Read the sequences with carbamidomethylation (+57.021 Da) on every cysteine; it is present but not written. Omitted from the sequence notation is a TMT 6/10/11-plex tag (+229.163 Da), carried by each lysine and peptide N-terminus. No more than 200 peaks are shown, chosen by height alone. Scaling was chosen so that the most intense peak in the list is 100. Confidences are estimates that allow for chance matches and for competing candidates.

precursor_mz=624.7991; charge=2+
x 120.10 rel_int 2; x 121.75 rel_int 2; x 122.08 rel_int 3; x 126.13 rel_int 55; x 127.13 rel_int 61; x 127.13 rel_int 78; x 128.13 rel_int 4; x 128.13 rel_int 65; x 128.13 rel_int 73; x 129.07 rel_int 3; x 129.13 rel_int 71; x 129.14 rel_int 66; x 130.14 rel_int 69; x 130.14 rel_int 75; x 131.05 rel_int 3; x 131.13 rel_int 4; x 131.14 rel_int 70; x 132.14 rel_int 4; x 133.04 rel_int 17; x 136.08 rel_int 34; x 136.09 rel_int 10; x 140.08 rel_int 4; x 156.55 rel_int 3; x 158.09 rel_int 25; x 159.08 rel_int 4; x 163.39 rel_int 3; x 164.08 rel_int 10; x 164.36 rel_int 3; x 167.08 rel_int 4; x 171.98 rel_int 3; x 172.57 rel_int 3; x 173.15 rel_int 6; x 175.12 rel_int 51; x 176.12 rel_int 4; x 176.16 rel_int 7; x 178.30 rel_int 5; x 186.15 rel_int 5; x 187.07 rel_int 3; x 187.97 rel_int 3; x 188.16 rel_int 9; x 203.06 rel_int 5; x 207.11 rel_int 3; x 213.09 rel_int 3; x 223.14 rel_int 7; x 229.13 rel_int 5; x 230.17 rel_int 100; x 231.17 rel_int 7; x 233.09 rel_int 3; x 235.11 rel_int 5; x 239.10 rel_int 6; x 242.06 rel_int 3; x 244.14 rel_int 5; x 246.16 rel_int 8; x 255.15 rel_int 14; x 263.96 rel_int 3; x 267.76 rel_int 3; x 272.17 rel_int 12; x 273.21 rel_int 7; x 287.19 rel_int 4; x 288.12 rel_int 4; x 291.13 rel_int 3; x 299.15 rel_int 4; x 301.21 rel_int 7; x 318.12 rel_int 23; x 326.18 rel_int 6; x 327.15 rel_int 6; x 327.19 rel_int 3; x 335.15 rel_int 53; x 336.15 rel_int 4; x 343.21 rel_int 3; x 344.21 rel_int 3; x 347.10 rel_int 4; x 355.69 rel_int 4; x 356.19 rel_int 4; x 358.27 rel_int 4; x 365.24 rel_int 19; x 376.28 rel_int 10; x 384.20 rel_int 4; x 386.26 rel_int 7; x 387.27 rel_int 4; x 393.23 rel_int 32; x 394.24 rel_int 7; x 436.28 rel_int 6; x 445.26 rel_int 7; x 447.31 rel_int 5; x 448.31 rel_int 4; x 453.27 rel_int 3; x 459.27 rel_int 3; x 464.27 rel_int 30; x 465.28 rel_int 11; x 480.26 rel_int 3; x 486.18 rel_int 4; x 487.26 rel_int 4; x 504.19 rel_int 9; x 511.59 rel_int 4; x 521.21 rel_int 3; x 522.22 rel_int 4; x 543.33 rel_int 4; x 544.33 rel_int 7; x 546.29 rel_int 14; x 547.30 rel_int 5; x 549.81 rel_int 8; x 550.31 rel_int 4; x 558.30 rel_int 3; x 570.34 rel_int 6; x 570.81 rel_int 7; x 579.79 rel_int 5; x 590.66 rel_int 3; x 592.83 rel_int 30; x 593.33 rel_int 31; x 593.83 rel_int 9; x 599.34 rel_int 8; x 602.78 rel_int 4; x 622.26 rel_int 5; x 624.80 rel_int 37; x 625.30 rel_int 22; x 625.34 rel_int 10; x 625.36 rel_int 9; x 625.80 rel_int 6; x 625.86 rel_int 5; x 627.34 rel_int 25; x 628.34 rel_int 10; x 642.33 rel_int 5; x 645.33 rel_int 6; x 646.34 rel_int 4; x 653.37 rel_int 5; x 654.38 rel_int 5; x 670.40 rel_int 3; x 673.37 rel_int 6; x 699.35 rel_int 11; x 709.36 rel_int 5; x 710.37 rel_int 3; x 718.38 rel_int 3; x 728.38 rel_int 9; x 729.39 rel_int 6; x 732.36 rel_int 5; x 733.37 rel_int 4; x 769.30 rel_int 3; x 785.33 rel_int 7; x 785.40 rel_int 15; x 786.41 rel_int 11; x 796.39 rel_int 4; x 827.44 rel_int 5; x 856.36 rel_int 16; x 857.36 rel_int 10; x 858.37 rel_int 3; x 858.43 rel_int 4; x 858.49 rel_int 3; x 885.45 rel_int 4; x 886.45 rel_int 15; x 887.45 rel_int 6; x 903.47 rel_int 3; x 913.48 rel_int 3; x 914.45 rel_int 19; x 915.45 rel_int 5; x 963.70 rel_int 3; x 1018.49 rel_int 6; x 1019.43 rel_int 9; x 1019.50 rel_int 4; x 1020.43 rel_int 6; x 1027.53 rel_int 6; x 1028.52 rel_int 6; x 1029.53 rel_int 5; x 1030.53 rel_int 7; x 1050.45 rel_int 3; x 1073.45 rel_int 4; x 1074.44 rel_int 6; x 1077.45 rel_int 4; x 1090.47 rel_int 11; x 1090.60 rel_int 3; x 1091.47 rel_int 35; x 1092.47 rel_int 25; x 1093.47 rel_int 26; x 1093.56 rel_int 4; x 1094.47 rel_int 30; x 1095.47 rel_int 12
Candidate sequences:
1. YAYTGECR [very strong, 99%]
Mods: only the fixed ones
Calculated mass: 1247.5808 Da
Precursor mass error: +2.3 ppm
Intensity explained: 64%
Backbone bonds with an ion: 7 of 7
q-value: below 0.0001
From protein: DNA-directed RNA polymerase II subunit RPB2 (Polr2b, Q8CFI7)
Species: Mus musculus
Precursor neutral mass: 1247.584 Da
Stretches of unproven order: none
Marked peaks: 126.13 reporter; 127.13 reporter; 127.13 reporter; 128.13 reporter; 128.13 reporter; 128.13 reporter; 129.13 reporter; 129.14 reporter; 130.14 reporter; 130.14 reporter; 131.13 reporter; 131.14 reporter; 132.14 reporter iso1; 133.04 immonium C(cam); 136.08 immonium Y; 158.09 y1-NH3; 175.12 y1; 176.12 y1 iso1; 230.17 intact tag; 231.17 intact tag iso1; 288.12 int. TGE; 318.12 y2-NH3; 335.15 y2; 336.15 int. AYT; 347.10 int. GEC; 365.24 a1; 393.23 b1; 394.24 b1 iso1; 436.28 a2; 464.27 b2; 465.28 b2 iso1; 504.19 y4-NH3; 521.21 y4; 599.34 a3; 622.26 y5; 624.80 prec²⁺; 625.30 prec²⁺ iso1; 625.80 prec²⁺ iso2; 627.34 b3; 628.34 b3 iso1; 710.37 b4-H2O; 728.38 b4; 729.39 b4 iso1; 785.33 y6; 785.40 b5; 786.41 b5 iso1; 856.36 y7; 857.36 y7 iso1; 858.37 y7 iso2; 886.45 a6; 887.45 a6 iso1; 914.45 b6; 915.45 b6 iso1
Another precursor seems to contribute: GVCYSESQSSASQPR [z=3] - 272.17 y2; 386.26 b2; 487.26 y4; 546.29 b3; 558.30 y5; 645.33 y6; 709.36 b4; 732.36 y7; 796.39 b5

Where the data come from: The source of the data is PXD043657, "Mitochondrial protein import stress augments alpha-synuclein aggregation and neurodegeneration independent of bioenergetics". Organism(s): Mus musculus. Sample conditions: material: spinal cord, Triton X-100 insoluble fraction; extract: 0.5% Triton X-100 insoluble fraction. Proteolysis was carried out with trypsin. Note that the instrument was Orbitrap Fusion Lumos.